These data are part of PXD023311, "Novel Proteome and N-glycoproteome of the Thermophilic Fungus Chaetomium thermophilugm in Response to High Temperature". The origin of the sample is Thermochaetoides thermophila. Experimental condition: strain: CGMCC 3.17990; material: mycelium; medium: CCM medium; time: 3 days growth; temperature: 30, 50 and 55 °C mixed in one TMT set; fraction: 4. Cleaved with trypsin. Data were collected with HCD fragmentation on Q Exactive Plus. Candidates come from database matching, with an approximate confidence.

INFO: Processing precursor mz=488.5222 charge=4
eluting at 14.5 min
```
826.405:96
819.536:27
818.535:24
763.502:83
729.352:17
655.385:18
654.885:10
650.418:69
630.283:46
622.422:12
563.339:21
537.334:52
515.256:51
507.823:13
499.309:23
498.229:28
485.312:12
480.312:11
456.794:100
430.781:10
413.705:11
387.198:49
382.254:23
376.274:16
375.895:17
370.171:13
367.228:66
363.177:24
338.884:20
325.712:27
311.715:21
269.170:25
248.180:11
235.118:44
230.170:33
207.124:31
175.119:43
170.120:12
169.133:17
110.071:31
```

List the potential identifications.
[+229.1629]-HLGLLPHQPVDQPDR
Certainty: confident, 99%

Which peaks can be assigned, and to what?
y_7 826.41; b_5 763.50; b_4 650.42; b_1 367.23; b_3 537.33; y_4 515.26; y_3 387.20; y_5 630.28; internal PH 235.12; y_1 175.12; whole tag 230.17; imm H 110.07; internal PH-28 207.12; y_4-17 498.23; b_4^2 325.71; b_3^2 269.17; internal PHQ 363.18; b_5^2 382.25; b_7^2 499.31; b_8^2 563.34; y_6 729.35; b_8^3 375.90; y_3-17 370.17; a_4 622.42; b_2 480.31; y_7^2 413.71; b_6^2 430.78

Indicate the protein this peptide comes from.
Phospholipase (CTHT_0038480, G0S8L2, Chaetomium thermophilum), residues 699 to 713.

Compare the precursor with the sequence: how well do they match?
m/z calculated: 488.5232. Resulting error: -2.1 ppm.

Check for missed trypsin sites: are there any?
None present.

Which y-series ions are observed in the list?
y1, y3, y4, y5, y6 and y7.